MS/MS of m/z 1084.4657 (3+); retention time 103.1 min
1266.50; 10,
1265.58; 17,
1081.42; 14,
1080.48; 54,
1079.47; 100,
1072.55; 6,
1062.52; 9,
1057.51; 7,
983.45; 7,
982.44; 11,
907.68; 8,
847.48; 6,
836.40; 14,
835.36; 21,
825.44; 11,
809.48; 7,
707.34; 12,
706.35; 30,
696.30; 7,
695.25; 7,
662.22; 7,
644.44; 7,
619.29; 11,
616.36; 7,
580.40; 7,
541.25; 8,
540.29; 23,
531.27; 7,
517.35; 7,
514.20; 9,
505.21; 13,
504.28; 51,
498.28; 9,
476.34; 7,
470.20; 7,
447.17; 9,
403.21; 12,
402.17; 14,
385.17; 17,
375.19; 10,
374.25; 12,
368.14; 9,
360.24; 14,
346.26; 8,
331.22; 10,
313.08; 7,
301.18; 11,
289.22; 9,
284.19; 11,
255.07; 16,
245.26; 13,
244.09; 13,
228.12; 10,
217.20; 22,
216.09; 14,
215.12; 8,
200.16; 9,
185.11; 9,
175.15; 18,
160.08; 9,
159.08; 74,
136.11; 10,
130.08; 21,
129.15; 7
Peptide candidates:
#1 INGTFYEVDSESGWWNTGEPFESDGSANR (very high)
PTMs: none | Chemical formula: C142H195N37O52 | Calculated mass: 3250.3752 Da | Share of listed intensity explained: 60% | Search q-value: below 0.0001 | Source protein: Glutamine synthetase (glnA, A0R079) | Position in protein: 148-176 | Residues whose order the peaks leave open: I1-N2, G3-Y6, V8-T17, G18-E19
Peak labels: 175.15 is y1, 289.22 is y2, 360.24 is y3, 447.17 is y4, 504.28 is y5, 619.29 is y6, 706.35 is y7, 835.36 is y8, 982.44 is y9, 1079.47 is y10, 540.29 is y10^2+, 1265.58 is y12, 228.12 is b2, 696.30 is b6, 825.44 is b7, 1062.52 is y10-NH3, 368.14 is b4-H2O, 200.16 is a2, 136.11 is immonium Y, 159.08 is immonium W, 505.21 is y5 13C, 707.34 is y7 13C, 836.40 is y8 13C, 983.45 is y9 13C, 1080.48 is y10 13C, 1266.50 is y12 13C

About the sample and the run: The specimen is from Mycolicibacterium smegmatis. Recorded for this sample: material: whole cells; medium: Middlebrook 7H9; time: mid-exponential phase (OD600 0.8); genotype: nagA deletion mutant. The protease used was trypsin. MS used: Orbitrap Fusion. The fragment scans are low resolution (about ±0.5 m/z).